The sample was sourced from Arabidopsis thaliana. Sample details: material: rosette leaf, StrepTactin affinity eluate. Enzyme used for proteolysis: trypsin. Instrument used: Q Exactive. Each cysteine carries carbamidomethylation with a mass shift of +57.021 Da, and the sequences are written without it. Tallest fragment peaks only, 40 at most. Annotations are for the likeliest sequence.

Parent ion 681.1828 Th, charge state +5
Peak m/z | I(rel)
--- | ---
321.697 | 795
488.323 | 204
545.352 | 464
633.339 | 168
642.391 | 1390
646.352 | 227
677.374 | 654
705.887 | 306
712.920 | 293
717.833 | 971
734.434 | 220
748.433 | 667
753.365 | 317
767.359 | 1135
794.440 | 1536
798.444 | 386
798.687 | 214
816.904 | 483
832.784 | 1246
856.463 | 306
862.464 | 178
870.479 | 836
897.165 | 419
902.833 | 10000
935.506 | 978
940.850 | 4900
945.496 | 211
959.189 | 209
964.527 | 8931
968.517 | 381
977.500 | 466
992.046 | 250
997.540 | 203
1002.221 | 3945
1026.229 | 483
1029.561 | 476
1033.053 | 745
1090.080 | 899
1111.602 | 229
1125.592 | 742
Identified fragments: 488.32 y4, 642.39 y6, 321.70 y6 2+, 748.43 y14 2+, 856.46 y16 2+, 935.51 y18 2+, 992.05 y19 2+, 794.44 y23 3+, 832.78 y24 3+, 870.48 y25 3+, 902.83 y26 3+, 940.85 y27 3+, 964.53 y28 3+, 1002.22 y29 3+, 646.35 b13 2+, 997.54 b20 2+, 897.17 b26 3+, 945.50 b19-NH3 2+
Proposed peptide: VINALANPIDGRGKISASESRLIESPAPGIISR
P(correct): 0.99
Modifications: none; Calculated mass: 3400.8791 Da; Share of listed intensity explained: 78%; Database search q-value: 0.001; Protein: ATP synthase subunit alpha, chloroplastic (atpA, P56757); Protein's organism: Arabidopsis thaliana; Precursor neutral mass: 3400.878 Da